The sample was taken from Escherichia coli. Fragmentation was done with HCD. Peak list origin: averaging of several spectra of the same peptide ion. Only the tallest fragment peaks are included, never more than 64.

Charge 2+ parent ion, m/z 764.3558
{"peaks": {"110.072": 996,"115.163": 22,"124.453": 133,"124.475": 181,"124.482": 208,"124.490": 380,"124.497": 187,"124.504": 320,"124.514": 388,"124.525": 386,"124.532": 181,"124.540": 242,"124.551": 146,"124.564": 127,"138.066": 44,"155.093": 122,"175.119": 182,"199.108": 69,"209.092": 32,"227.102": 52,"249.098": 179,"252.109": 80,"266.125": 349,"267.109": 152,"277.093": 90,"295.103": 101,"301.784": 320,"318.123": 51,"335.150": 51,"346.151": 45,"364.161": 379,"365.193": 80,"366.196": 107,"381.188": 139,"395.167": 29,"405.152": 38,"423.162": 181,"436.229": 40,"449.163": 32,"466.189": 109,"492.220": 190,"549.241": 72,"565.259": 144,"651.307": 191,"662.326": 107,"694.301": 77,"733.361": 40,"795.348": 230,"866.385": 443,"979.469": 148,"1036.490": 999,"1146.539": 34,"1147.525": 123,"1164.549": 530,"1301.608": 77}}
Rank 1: PEHQGLATEVMC[Carbamidomethyl]R
Match probability: 99%
Runners-up: none
Modifications: carbamidomethylation on C12 | Theoretical neutral mass: 1526.6970 Da | Bonds covered: 11 of 12 | Protein: Selenide, water dikinase (selD, P16456) | Protein's organism: Escherichia coli
Explained peaks:
110.07: imm. H
175.12: y1
199.11: a2
209.09: b2-H2O
227.10: b2
249.10: EH-H2O internal
266.13: HQ internal
267.11: EH internal
318.12: y2-NH3
335.15: y2
346.15: b3-H2O
364.16: b3
395.17: EHQ internal
436.23: HQGL internal
449.16: y3-NH3
466.19: y3
492.22: b4
549.24: b5
565.26: y4
651.31: y11 2+
662.33: b6
694.30: y5
733.36: b7
795.35: y6
866.39: y7
979.47: y8
1036.49: y9
1146.54: y10-H2O
1147.53: y10-NH3
1164.55: y10
1301.61: y11